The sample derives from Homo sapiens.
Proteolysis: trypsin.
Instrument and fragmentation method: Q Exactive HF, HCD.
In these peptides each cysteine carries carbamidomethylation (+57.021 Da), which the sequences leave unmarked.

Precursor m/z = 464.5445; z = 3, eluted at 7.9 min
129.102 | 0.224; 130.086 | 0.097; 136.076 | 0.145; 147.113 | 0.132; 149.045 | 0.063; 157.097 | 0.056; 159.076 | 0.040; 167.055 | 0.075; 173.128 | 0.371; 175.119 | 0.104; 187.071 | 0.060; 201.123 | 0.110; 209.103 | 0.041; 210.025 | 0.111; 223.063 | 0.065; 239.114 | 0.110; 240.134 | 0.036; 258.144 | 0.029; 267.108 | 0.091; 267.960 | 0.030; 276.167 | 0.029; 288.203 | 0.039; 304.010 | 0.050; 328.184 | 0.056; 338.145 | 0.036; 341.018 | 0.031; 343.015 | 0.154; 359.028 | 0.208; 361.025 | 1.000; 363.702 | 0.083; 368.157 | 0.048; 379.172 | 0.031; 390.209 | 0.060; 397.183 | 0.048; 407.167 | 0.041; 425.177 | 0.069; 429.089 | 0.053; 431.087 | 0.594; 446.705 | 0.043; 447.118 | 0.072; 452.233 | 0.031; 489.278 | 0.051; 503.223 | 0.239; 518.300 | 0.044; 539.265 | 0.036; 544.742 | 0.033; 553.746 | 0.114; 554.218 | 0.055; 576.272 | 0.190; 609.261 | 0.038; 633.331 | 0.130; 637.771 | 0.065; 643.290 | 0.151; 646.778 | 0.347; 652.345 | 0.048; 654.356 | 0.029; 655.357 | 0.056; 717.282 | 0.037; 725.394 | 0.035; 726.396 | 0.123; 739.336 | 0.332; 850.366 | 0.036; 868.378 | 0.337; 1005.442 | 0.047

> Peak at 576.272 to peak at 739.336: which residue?
Here the gap is 163.064, a match for tyrosine (Y) with its residue mass of 163.063.

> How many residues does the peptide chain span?
A total of 12 residues.

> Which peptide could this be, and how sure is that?
VGETHEYGENTR, probability 99%

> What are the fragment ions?
a2: 129.102
immonium Y: 136.076
b2: 157.097
y1: 175.119
a3: 258.144
y2: 276.167
ETH internal: 368.157
y3: 390.209
GETH internal: 425.177
y8^2+: 503.223
y9-H2O^2+: 544.742
y9^2+: 553.746
y5: 576.272
b11^2+: 609.261
y11-H2O^2+: 637.771
y11^2+: 646.778
y6: 739.336
y7-H2O: 850.366
y7: 868.378
y8: 1005.442

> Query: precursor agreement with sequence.
Calculated m/z: 464.5444; error: +0.3 ppm.

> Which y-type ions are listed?
y1, y2, y3, y5, y6, y7, y8, y9 and y11.

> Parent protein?
Zinc finger protein 840 (ZNF840P, A6NDX5), residues 175 to 186.

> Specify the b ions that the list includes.
b2 and b11.